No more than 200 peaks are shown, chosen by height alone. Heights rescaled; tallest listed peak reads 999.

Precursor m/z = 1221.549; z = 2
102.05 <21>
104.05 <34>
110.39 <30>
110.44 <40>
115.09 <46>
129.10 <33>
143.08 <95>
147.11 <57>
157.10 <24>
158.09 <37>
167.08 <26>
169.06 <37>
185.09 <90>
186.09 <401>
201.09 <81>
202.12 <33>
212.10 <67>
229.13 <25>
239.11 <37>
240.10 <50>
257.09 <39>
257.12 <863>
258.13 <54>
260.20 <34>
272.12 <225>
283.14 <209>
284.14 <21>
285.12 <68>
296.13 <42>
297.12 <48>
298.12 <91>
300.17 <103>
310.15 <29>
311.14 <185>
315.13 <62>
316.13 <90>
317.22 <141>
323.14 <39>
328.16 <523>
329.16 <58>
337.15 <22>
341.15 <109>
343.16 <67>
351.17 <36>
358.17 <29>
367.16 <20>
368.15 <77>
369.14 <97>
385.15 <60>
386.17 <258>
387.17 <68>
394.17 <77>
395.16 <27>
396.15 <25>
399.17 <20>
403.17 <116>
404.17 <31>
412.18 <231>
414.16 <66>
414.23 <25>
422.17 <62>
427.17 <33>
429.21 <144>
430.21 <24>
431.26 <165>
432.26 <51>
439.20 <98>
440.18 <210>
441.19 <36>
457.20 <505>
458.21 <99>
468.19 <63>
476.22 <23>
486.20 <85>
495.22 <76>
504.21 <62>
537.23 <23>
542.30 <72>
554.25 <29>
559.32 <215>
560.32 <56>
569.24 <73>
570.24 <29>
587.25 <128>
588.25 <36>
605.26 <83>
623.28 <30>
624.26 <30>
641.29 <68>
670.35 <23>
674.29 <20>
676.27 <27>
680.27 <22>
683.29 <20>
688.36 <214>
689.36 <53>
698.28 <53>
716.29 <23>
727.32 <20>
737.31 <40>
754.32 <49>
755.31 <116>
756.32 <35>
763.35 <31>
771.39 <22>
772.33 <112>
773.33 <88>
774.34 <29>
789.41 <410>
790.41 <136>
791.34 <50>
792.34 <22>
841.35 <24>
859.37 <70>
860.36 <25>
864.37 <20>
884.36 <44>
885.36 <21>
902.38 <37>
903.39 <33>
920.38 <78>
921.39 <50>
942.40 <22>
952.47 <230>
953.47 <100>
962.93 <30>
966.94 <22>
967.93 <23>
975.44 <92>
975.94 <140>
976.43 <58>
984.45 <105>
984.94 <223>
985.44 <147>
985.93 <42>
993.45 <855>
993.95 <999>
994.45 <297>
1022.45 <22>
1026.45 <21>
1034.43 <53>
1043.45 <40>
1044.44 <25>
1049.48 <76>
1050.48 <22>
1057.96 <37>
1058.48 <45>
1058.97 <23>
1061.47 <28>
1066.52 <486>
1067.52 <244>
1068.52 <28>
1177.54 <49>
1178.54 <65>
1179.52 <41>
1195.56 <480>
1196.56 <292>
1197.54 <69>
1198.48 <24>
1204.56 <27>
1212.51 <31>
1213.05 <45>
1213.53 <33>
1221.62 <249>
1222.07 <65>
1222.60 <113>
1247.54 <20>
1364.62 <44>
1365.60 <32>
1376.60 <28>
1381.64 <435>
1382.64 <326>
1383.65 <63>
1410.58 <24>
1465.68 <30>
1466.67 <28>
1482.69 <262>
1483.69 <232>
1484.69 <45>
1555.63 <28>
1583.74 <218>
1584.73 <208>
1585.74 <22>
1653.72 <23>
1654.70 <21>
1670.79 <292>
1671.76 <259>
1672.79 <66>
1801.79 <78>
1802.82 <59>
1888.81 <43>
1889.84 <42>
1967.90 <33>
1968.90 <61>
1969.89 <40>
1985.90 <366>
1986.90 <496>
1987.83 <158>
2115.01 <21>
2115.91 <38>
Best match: ANAAEPSMSTTWENYTEQNGLK [99%]
Modified residues: none
Molecular formula: C103H156N28O39S
Calculated mass: 2441.0805 Da
Intensity explained: 72%
Order not shown by the fragments: A1-N2
Peaks accounted for: y1 147.11; y2 260.20; y3 317.22; y4 431.26; y5 559.32; y6 688.36; y7 789.41; y8 952.47; y9 1066.52; y10 1195.56; y11 1381.64; y12 1482.69; y13 1583.74; y15 1801.79; y17 1985.90; y17++ 993.45; b2 186.09; b3 257.12; b4 328.16; b5 457.20; b6 554.25; b7 641.29; b8 772.33; b9 859.37; b12 1247.54; y1-H2O 129.10; y5-NH3 542.30; y6-H2O 670.35; y9-NH3 1049.48; y10-H2O 1177.54; y10-NH3 1178.54; y11-NH3 1364.62; y17-H2O 1967.90; y17-H2O++ 984.45; y17-NH3++ 984.94; b2-NH3 169.06; b3-H2O 239.11; b3-NH3 240.10; b4-H2O 310.15; b4-NH3 311.14; b5-H2O 439.20; b5-NH3 440.18; b6-NH3 537.23; b7-H2O 623.28; b7-NH3 624.26; b8-H2O 754.32; b9-H2O 841.35; b10-H2O 942.40; b11-H2O 1043.45; a2 158.09; a3 229.13; a4 300.17; a5 429.21; int(AA-CO) 115.09; int(AA) 143.08; int(PS-CO) 157.10; int(PS-H2O) 167.08; int(PS) 185.09; int(AE) 201.09; int(AAE) 272.12; int(PSM-H2O) 298.12; int(PSM) 316.13; int(NAAE) 386.17; int(PSMS) 403.17; int(PSMST) 504.21; int(PSMSTT) 605.26; immonium E 102.05; immonium M 104.05; b3 isotope 258.13; b4 isotope 329.16; int(NAAE) isotope 387.17; int(PSMS) isotope 404.17; a5 isotope 430.21; b5-NH3 isotope 441.19; b5 isotope 458.21; y5 isotope 560.32; y6 isotope 689.36; b8 isotope 773.33; b8 2nd isotope 774.34; y7 isotope 790.41; y8 isotope 953.47; y17-NH3++ isotope 985.44; y17++ isotope 993.95; y17++ 2nd isotope 994.45; y9-NH3 isotope 1050.48; y9 isotope 1067.52; y9 2nd isotope 1068.52; y10 isotope 1196.56; y11 isotope 1382.64; y11 2nd isotope 1383.65; y12 isotope 1483.69; y12 2nd isotope 1484.69; y13 isotope 1584.73; y13 2nd isotope 1585.74; y17-H2O isotope 1968.90; y17-H2O 2nd isotope 1969.89; y17 isotope 1986.90

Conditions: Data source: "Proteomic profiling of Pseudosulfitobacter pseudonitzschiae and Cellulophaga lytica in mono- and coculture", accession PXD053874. Species in the dataset: Cellulophaga lytica and Pseudosulfitobacter pseudonitzschiae. Sample conditions: material: cells from agar colonies; medium: RMAR agar (1.2% agar). For digestion, trypsin was used. The measurements used Orbitrap Exploris 480 as the mass spectrometer and HCD for fragmentation.